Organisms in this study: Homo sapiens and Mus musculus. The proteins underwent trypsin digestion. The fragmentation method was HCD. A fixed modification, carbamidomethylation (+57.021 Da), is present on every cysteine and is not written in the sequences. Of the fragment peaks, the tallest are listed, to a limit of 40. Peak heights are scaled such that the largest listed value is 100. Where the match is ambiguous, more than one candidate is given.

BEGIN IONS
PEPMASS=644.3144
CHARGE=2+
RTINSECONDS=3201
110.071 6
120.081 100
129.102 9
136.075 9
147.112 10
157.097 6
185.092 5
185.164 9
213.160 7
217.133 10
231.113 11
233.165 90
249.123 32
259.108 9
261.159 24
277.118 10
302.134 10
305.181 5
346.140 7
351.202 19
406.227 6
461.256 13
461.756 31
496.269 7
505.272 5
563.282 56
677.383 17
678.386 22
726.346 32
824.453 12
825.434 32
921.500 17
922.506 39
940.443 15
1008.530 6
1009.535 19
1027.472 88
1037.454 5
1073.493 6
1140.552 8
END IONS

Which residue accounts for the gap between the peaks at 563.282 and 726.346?
Here the gap is 163.064, a match for tyrosine (Y) with its residue mass of 163.063.

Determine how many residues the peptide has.
A total of 11 residues.

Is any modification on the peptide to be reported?
No, none.

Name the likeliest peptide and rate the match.
1) FLSDVYPDGFK | 0.99

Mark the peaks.
m/z 120.081: imm(F)
m/z 129.102: y1-18
m/z 136.075: imm(Y)
m/z 147.112: y1
m/z 233.165: a2
m/z 261.159: b2
m/z 302.134: int(SDV)
m/z 351.202: y3
m/z 563.282: y5
m/z 726.346: y6
m/z 940.443: y8
m/z 1027.472: y9
m/z 1140.552: y10

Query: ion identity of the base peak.
m/z: 120.081 | Ion: imm(F) | Description: the immonium ion of phenylalanine

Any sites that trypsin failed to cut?
No.